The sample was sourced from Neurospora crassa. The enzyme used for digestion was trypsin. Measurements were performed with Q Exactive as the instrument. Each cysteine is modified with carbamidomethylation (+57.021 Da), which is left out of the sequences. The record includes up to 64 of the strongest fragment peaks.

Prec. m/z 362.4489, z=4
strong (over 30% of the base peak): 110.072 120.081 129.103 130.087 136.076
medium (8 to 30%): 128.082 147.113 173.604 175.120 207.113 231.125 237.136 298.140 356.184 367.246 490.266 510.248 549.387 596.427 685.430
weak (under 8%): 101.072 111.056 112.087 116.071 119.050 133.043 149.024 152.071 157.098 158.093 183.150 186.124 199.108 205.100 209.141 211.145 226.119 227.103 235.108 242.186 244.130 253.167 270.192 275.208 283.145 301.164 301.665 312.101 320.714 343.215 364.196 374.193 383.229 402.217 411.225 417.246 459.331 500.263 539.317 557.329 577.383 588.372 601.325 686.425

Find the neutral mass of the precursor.
Mass (neutral) 1445.766 Da, computed as (m/z − 1.00728) × 4.

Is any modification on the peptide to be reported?
No.

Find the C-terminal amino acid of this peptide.
Lysine, symbol K.

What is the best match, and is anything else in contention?
AYFDKHPEALKK
ID confidence: 0.99

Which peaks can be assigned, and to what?
110.07 (imm H); 120.08 (imm F); 129.10 (y1-H2O); 130.09 (y1-NH3); 136.08 (imm Y); 147.11 (y1); 199.11 (PE-CO internal); 207.11 (a2); 227.10 (PE internal); 235.11 (b2); 242.19 (LK internal); 244.13 (DK internal); 275.21 (y2); 298.14 (PEA internal); 343.22 (y6++); 411.23 (PEAL internal); 459.33 (y4); 539.32 (PEALK internal); 588.37 (y5); 685.43 (y6)

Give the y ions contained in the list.
y1, y2, y4, y5 and y6.